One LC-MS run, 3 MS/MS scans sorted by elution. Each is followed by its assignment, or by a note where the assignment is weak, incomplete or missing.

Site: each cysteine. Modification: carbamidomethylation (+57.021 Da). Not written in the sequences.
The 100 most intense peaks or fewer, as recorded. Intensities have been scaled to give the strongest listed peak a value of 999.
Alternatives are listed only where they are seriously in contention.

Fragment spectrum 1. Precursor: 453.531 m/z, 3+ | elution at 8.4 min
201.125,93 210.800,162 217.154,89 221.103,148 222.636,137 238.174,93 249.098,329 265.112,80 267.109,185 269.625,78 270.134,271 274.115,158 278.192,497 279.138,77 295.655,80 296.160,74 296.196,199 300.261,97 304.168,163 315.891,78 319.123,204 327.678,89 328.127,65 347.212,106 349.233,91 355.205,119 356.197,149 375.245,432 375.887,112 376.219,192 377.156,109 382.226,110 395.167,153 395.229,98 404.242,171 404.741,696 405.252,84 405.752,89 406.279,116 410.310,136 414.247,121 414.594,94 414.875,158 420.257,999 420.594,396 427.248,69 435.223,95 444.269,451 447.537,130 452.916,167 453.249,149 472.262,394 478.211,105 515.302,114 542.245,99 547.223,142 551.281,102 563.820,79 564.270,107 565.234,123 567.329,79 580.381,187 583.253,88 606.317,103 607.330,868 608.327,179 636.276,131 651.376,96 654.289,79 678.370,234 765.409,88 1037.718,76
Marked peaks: 222.64 -> y4-H3PO4++ | 249.10 -> b2-H2O | 267.11 -> b2 | 278.19 -> y2 | 304.17 -> y5-H3PO4++ | 375.25 -> y3 | 377.16 -> b3-H2O | 395.17 -> b3 | 444.27 -> y4-H3PO4 | 542.25 -> y4 | 565.23 -> b5-H2O | 583.25 -> b5 | 607.33 -> y5-H3PO4 | 636.28 -> b6-H2O | 654.29 -> b6 | 678.37 -> y6-H3PO4
Proposed peptide: EHQTSAYS[Phospho]PPR[Label:13C(6)] [firm]
Formula: C48[13C]6H82N17O22P
Cleavages seen: 7 of 10
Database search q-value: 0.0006
Organism: Homo sapiens

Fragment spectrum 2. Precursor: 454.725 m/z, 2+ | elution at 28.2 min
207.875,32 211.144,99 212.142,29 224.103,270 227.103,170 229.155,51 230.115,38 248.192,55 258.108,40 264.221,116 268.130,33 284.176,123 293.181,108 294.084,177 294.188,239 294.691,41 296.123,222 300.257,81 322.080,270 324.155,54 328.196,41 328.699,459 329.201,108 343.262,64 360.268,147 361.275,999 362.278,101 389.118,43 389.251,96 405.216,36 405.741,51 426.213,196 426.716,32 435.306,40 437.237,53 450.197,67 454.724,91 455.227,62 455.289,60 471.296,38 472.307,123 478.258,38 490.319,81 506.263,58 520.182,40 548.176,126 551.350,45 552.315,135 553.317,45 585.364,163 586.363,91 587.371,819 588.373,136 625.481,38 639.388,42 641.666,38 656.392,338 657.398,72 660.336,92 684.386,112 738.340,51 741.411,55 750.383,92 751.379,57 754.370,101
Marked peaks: 211.14 -> PL internal | 224.10 -> b3-H3PO4 | 227.10 -> PE internal | 264.22 -> y2 | 294.08 -> a3 | 294.19 -> y5++ | 294.69 -> y5++ 13C | 322.08 -> b3 | 324.16 -> PEP internal | 328.70 -> y6-H3PO4++ | 329.20 -> y6-H3PO4++ 13C | 343.26 -> y3-H2O | 361.28 -> y3 | 362.28 -> y3 13C | 405.74 -> prec-H3PO4++ | 426.21 -> y7++ | 426.72 -> y7++ 13C | 437.24 -> PEPL internal | 450.20 -> b5-H3PO4 | 454.72 -> prec++ | 455.23 -> prec++ 13C | 472.31 -> y4-H2O | 490.32 -> y4 | 520.18 -> a5 | 548.18 -> b5 | 587.37 -> y5 | 588.37 -> y5 13C | 656.39 -> y6-H3PO4 | 657.40 -> y6-H3PO4 13C | 660.34 -> b7-H3PO4 | 754.37 -> y6
Proposed peptide: GPS[Phospho]PEPLK[Label:2H(4)] [firm]
Formula: C37H58[2H]4N9O15P
Cleavages seen: 6 of 7
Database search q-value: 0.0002
Organism: Homo sapiens

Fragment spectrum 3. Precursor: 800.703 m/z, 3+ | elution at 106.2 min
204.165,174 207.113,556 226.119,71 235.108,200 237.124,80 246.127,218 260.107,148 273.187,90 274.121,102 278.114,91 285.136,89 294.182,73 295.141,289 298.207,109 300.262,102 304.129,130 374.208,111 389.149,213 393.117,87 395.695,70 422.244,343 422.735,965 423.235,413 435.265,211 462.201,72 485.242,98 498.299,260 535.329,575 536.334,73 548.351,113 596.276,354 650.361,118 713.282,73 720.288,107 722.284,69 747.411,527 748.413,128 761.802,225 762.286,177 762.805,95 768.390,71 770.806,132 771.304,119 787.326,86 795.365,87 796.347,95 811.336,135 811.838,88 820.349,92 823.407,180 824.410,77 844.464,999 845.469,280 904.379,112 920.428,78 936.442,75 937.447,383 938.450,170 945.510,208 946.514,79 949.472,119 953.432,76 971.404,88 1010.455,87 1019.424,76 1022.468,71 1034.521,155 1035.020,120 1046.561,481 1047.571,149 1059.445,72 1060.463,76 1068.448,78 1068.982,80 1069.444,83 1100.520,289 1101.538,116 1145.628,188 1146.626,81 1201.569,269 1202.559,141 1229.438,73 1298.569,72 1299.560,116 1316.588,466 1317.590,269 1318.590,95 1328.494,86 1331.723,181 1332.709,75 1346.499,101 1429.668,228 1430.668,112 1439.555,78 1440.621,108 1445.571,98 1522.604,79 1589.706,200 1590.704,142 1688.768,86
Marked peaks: 207.11 -> a2 | 235.11 -> b2 | 304.13 -> b3-H3PO4 | 374.21 -> y7++ | 422.24 -> y4 | 422.74 -> y8++ | 423.24 -> y8++ 13C | 462.20 -> b5-H3PO4 | 535.33 -> y5 | 536.33 -> y5 13C | 650.36 -> y6 | 747.41 -> y7 | 748.41 -> y7 13C | 844.46 -> y8 | 845.47 -> y8 13C | 945.51 -> y9 | 946.51 -> y9 13C | 949.47 -> y18++ | 1034.52 -> y20-H3PO4++ | 1035.02 -> y20-H3PO4++ 13C | 1046.56 -> y10 | 1047.57 -> y10 13C | 1145.63 -> y11 | 1146.63 -> y11 13C | 1331.72 -> y12
Proposed peptide: SFS[Phospho]TGSDLGHWVTTPPDIPGSR[Label:13C(6)] [fair] or SFST[Phospho]GSDLGHWVTTPPDIPGSR[Label:13C(6)] [speculative] or SFSTGS[Phospho]DLGHWVTTPPDIPGSR[Label:13C(6)] [speculative]
Positional isomers that this scan does not fully resolve.
Organism: Homo sapiens

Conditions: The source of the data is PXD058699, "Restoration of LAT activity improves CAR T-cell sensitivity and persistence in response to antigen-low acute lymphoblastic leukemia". Material from Homo sapiens was analysed. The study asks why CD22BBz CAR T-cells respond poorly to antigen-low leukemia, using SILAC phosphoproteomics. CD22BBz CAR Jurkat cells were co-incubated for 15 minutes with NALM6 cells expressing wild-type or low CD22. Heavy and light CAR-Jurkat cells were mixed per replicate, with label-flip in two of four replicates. Recorded for this sample: strain: Jurkat (CD22BBz CAR clone) co-incubated with NALM6; material: cells; time: 15 min co-incubation; extract: phosphopeptides (TiO2 and Fe-NTA enrichment); fraction: high pH fraction 5. Cleaved with trypsin. MS instrument: Q Exactive HF-X | fragmentation: HCD.